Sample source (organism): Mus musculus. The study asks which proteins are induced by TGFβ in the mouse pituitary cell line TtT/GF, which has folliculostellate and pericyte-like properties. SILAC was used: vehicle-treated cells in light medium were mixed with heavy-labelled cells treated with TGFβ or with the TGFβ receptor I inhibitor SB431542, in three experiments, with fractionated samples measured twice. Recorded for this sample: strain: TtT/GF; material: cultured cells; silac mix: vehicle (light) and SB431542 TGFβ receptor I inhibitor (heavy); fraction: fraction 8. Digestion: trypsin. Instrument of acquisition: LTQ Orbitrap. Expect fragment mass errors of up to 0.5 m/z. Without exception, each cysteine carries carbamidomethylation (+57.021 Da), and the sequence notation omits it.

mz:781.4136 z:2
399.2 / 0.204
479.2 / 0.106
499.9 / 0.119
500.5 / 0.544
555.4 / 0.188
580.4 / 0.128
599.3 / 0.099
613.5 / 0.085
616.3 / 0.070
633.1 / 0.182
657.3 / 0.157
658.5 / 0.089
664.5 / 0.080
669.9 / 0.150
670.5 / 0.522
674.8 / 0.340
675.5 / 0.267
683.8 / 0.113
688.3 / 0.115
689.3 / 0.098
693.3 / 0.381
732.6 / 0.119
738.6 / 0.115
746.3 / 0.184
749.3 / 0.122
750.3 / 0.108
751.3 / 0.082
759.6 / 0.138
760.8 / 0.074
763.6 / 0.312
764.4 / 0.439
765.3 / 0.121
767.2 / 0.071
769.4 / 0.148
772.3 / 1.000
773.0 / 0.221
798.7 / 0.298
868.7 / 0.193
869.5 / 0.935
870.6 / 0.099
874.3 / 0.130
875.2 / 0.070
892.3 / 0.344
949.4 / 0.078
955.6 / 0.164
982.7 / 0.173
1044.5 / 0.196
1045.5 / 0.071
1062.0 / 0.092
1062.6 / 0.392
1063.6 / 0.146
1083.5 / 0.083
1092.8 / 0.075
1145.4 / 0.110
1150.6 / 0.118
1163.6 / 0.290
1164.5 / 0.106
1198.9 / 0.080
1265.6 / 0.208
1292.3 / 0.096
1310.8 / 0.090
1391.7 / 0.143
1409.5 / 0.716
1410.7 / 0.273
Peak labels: 399.2 y3 | 500.5 y4 | 613.5 y5 | 670.5 y6 | 798.7 y7 | 869.5 y8 | 982.7 y9 | 1083.5 y10 | 1198.9 y11 | 664.5 y12^2 | 479.2 b4 | 580.4 b5 | 693.3 b6 | 764.4 b7 | 892.3 b8 | 949.4 b9 | 1062.6 b10 | 1163.6 b11 | 1310.8 b12 | 1409.5 b13 | 746.3 b7-H2O | 874.3 b8-H2O | 1044.5 b10-H2O | 1391.7 b13-H2O | 772.3 precursor-H2O^2 | 765.3 b7 13C | 870.6 y8 13C | 875.2 b8-H2O 13C | 1063.6 b10 13C | 1164.5 b11 13C | 1410.7 b13 13C
Ranking:
  SFEDTIAQGITFVK[Label:13C(6)] - 99%
PTMs: a heavy SILAC label on K14
Elemental formula: C65[13C]6H110N16O23
Monoisotopic mass: 1560.8131 Da
Precursor mass error: -0.3 ppm
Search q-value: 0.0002
From protein: Thioredoxin domain-containing protein 5 (Txndc5, Q91W90)
Location: 316-329
Measured neutral mass: 1560.813 Da
Order taken from the database: S1-F2